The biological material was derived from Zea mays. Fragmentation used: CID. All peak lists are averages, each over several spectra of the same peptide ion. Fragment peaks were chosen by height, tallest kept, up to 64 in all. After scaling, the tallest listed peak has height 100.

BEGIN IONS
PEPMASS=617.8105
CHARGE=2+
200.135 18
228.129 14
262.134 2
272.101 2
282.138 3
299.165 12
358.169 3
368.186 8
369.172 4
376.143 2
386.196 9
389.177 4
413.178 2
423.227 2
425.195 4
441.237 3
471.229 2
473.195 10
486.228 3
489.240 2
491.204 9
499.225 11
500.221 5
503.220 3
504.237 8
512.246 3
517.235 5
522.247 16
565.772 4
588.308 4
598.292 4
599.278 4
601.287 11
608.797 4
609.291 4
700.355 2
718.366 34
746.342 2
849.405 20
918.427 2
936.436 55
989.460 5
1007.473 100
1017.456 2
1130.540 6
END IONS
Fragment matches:
y(2) 262.134
y(3) 425.195
y(4) 522.247
y(6) 718.366
y(7) 849.405
y(8) 936.436
y(9) 1007.473
y(9)^2 504.237
b(2) 228.129
b(3) 299.165
b(4) 386.196
b(5) 517.235
y(5)-18 601.287
y(6)-18 700.355
y(8)-18 918.427
y(9)-18 989.460
b(3)-17 282.138
b(4)-18 368.186
b(4)-17 369.172
b(5)-18 499.225
b(6)-18 598.292
b(6)-17 599.278
a(2) 200.135
a(5) 489.240
prec-18^2 608.797
prec-17^2 609.291
internal-PPY 358.169
internal-PYD 376.143
internal-ASMV 389.177
internal-PPYD 473.195
b(5)-18 13C 500.221
Likeliest peptide: NIASMVPPYDK (confidence 0.99)
Mods: none
Elemental formula: C55H87N13O17S
Share of listed intensity explained: 89%
Residues whose order the peaks leave open: N1-I2, V6-P7, D10-K11